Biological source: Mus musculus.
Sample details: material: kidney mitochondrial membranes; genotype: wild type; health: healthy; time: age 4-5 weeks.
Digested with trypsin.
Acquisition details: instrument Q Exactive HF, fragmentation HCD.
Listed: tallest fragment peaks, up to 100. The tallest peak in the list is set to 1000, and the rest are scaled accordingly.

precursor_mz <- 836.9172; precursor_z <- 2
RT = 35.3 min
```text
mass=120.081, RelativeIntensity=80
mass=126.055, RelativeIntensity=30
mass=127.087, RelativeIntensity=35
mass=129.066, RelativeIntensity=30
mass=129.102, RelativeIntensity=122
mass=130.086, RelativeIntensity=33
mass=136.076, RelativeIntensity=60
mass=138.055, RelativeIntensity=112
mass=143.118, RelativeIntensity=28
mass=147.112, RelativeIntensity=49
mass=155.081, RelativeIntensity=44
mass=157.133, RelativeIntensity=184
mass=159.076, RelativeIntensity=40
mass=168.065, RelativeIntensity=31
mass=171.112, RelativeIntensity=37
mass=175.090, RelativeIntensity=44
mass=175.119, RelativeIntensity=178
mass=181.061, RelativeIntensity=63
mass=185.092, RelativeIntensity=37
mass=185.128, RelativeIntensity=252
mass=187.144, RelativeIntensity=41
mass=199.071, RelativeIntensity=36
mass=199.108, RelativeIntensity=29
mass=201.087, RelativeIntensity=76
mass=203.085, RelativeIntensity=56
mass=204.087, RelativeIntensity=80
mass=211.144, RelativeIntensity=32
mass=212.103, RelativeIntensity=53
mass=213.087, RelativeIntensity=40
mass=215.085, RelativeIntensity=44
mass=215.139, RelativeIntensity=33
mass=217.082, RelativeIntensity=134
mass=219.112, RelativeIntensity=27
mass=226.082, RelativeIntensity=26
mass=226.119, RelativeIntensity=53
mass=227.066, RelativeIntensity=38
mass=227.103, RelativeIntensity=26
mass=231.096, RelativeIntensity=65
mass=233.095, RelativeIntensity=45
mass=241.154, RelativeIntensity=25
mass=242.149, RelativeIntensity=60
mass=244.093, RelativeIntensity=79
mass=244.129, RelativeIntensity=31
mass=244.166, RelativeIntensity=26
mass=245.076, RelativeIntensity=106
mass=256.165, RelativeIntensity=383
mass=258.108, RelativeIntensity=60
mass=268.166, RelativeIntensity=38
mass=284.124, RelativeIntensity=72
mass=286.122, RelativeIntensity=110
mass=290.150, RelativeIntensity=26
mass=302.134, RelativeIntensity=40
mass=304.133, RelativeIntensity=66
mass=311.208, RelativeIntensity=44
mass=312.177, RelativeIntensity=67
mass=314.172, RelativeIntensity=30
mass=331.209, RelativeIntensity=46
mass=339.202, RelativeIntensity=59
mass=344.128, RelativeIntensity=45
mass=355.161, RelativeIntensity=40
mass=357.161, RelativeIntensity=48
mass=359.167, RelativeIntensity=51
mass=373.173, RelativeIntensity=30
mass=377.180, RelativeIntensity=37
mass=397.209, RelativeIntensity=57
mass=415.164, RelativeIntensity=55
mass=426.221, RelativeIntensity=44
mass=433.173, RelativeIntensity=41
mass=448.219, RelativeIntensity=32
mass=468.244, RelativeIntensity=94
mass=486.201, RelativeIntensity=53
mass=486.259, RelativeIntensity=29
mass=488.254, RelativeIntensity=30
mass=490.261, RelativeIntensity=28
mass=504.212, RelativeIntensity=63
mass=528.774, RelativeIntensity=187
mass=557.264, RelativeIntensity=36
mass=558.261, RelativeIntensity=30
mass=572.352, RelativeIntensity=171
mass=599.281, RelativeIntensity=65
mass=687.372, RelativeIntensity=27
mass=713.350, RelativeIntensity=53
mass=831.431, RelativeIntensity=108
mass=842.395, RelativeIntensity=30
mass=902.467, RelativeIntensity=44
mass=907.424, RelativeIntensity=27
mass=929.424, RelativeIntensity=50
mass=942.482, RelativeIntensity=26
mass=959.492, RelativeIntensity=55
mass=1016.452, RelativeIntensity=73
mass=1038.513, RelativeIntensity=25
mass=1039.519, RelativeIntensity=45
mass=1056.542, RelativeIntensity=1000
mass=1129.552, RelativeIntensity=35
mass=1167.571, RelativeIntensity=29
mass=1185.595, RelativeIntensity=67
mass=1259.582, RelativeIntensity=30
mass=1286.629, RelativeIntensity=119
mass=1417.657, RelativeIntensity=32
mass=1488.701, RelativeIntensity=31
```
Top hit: AIAMTEPGAGSDLQGVR - secure
Molecular formula: C69H117N21O25S
Matched intensity: 57%
Protein match: Long-chain specific acyl-CoA dehydrogenase, mitochondrial (Acadl, P51174)
Position in protein: 169-185
Observed mass: 1671.820 Da
Assigned peaks:
y1 175.119
y3 331.209
y5 572.352
y6 687.372
y8 831.431
y9 902.467
y10 959.492
y11 1056.542
y11^2 528.774
y12 1185.595
y13 1286.629
y14 1417.657
y15 1488.701
b2 185.128
b3 256.165
b5 488.254
y11-NH3 1039.519
y12-H2O 1167.571
b6-H2O 599.281
a2 157.133
internal PG-CO 127.087
internal GA 129.066
internal PG 155.081
internal AM-CO 175.090
internal EP-CO 199.108
internal AM 203.085
internal TE-H2O 213.087
internal MT-H2O 215.085
internal PGA 226.119
internal EP 227.103
internal TE 231.096
internal MT 233.095
internal LQ 242.149
internal EPG 284.124
internal AMT-H2O 286.122
internal AMT 304.133
internal EPGA 355.161
internal GSDL 373.173
internal AMTE 433.173